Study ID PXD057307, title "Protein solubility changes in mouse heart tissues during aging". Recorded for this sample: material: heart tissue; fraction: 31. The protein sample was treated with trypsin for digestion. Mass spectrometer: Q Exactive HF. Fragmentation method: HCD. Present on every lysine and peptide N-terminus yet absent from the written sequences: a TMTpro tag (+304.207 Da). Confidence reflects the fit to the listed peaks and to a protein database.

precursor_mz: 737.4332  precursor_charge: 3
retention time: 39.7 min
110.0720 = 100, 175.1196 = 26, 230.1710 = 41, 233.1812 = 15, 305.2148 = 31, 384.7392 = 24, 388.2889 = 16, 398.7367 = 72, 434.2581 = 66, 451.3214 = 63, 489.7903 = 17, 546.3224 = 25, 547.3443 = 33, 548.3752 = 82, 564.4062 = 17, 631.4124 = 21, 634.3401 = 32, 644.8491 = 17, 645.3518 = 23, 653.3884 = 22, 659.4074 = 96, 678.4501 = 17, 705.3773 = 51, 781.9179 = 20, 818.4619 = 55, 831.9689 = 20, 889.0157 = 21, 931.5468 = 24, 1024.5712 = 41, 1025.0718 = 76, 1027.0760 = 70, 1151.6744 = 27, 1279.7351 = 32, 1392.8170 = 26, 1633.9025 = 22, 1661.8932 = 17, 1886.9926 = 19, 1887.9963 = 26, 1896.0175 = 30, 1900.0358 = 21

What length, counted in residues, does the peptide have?
Peptide length = 14 residues.

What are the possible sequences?
1. EAEALIQSEQLSKR - 99%

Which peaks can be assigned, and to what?
mz,ion
434.26,b1
818.46,b5
705.38,b4
1279.74,y8
634.34,b3
305.21,cleaved tag
1151.67,y7
1392.82,y9
175.12,y1
931.55,b6
889.02,y13(2+)

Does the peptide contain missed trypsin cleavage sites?
1 missed, following K13.

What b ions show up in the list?
b1, b3, b4, b5 and b6.

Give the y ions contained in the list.
y1, y7, y8, y9 and y13.

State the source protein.
Antiviral innate immune response effector IFIT1 (Ifit1, Q64282), residues 77 to 90; it is shared, with other genes numbering 2.